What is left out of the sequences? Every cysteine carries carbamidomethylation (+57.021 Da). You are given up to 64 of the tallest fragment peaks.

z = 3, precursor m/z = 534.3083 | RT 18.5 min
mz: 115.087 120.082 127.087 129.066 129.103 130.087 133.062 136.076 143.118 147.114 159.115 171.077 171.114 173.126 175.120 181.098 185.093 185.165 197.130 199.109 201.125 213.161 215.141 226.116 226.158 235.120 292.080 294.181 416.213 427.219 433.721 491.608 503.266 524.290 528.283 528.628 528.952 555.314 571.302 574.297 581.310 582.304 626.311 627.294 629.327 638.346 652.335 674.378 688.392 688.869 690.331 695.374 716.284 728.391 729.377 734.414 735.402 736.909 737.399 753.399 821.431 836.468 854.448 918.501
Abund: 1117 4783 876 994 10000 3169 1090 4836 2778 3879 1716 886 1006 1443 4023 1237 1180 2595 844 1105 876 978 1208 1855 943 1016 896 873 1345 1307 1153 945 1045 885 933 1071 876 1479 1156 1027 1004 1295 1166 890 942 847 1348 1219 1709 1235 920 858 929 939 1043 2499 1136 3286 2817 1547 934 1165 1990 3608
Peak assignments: 120.082 = F immonium | 129.103 = y1-H2O | 130.087 = y1-NH3 | 147.114 = y1 | 197.130 = y3^2 | 226.158 = b2 | 427.219 = PTLD internal | 491.608 = y13^3 | 528.628 = parent-NH3^3 | 555.314 = b5 | 581.310 = y10^2 | 728.391 = y13-NH3^2 | 734.414 = y6 | 736.909 = y13^2 | 918.501 = y8
Proposed peptide: KPTLDKPSPE[+14.0157]TFVK
P(correct): 0.85
Alternatives: something else - 0.15
Chemical formula: C74H121N17O22; Precursor mass error: +9.9 ppm; Share of listed intensity explained: 37%; Bonds covered: 8 of 13; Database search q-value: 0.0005; Protein match: Very-long-chain 3-oxoacyl-CoA reductase (HSD17B12, Q53GQ0); Position in protein: 244-257; Neutral mass: 1599.903 Da; Order not shown by the fragments: T3-L4, P7-S8, P9-T11, F12-V13

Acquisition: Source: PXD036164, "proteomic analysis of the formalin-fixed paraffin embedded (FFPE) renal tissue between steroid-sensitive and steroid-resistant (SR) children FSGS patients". The material is from Homo sapiens. Experimental condition: material: kidney biopsy, formalin-fixed paraffin-embedded; clinical group: focal segmental glomerulosclerosis (children). The sample was digested using trypsin. Note that the data were acquired on Q Exactive HF with HCD fragmentation.